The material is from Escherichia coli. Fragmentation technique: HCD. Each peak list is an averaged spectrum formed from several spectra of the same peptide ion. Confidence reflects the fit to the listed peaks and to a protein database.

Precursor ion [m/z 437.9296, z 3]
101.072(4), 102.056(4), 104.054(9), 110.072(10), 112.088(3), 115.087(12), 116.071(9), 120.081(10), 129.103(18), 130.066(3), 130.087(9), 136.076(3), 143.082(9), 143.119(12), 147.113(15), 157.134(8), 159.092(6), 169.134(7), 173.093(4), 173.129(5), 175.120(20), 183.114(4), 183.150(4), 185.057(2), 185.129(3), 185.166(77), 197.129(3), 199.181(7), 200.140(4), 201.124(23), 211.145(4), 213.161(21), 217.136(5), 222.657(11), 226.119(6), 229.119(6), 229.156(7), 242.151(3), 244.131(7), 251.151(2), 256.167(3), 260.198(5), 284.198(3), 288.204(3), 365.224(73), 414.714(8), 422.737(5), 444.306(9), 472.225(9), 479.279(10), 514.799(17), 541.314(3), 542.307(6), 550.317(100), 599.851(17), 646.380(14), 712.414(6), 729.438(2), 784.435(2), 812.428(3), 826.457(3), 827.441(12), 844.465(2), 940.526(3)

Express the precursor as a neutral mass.
Result 1310.767 Da; calc: (m/z − 1.00728) × 3.

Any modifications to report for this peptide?
Modifications to report: none.

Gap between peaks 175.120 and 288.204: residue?
The gap is 113.084, which matches leucine or isoleucine (L/I), residue mass 113.084.

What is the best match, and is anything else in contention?
1) LVAAIDGIDRIR (confidence 99%)

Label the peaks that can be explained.
112.088 (imm(R-NH3)); 115.087 (internal AA-CO); 143.082 (internal AA); 157.134 (internal AI-CO); 175.120 (y1); 185.129 (internal AI); 185.166 (a2); 201.124 (internal ID-CO); 213.161 (b2); 222.657 (y3²⁺); 229.119 (internal ID); 242.151 (internal VAA); 256.167 (internal AAI); 284.198 (b3); 288.204 (y2); 365.224 (y6²⁺); 422.737 (y7²⁺); 444.306 (y3); 479.279 (y8²⁺); 514.799 (y9²⁺); 542.307 (y4-NH3); 550.317 (y10²⁺); 599.851 (y11²⁺); 712.414 (y6-NH3); 729.438 (y6); 826.457 (y7-H2O); 827.441 (y7-NH3); 844.465 (y7); 940.526 (y8-NH3)

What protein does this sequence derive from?
tRNA-2-methylthio-N(6)-dimethylallyladenosine synthase (miaB, P0AEI1), residues 224 to 235.